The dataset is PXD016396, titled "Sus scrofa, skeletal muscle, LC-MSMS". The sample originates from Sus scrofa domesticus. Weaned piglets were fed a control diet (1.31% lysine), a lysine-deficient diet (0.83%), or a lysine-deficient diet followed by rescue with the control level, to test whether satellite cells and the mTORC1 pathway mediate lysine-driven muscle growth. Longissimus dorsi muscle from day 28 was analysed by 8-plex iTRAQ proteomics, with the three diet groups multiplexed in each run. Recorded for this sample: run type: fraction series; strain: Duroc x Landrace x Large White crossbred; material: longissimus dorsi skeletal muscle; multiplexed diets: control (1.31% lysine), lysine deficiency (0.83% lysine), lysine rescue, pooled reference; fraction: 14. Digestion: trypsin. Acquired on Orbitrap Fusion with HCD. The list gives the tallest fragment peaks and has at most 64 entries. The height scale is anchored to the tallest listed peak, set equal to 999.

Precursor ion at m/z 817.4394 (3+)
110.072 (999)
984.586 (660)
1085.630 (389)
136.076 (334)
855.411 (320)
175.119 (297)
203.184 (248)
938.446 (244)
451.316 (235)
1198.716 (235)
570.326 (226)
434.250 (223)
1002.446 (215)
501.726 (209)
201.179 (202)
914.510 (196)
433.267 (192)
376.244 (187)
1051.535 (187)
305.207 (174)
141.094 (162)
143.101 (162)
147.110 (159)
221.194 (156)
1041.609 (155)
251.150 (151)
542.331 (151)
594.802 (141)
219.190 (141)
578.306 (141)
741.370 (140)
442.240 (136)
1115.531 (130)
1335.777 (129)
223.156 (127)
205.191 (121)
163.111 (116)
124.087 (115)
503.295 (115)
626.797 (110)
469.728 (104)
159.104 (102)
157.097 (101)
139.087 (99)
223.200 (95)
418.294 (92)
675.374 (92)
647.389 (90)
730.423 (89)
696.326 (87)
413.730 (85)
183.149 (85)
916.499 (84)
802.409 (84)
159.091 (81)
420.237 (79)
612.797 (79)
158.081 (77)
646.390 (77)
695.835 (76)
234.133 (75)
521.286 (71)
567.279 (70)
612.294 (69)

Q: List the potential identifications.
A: (+304.21)-ESGYNM(+15.99)IHLTPLQTLGLSR
Reliability: very strong, 99%

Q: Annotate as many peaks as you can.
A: imm H (110.072) | imm Y (136.076) | y1 (175.119) | IH-CO internal (223.156) | IH internal (251.150) | b1 (434.250) | b2 (521.286) | b3 (578.306) | b8++ (626.797) | y6 (646.390) | b4 (741.370) | b5 (855.411) | b6-CH4SO (938.446) | y9 (984.586) | b6 (1002.446) | b7-CH4SO (1051.535) | y10 (1085.630) | b7 (1115.531) | y11 (1198.716) | y12 (1335.777)

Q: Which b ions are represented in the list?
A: b1, b2, b3, b4, b5, b6, b7 and b8.

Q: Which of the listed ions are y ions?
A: y1, y6, y9, y10, y11 and y12.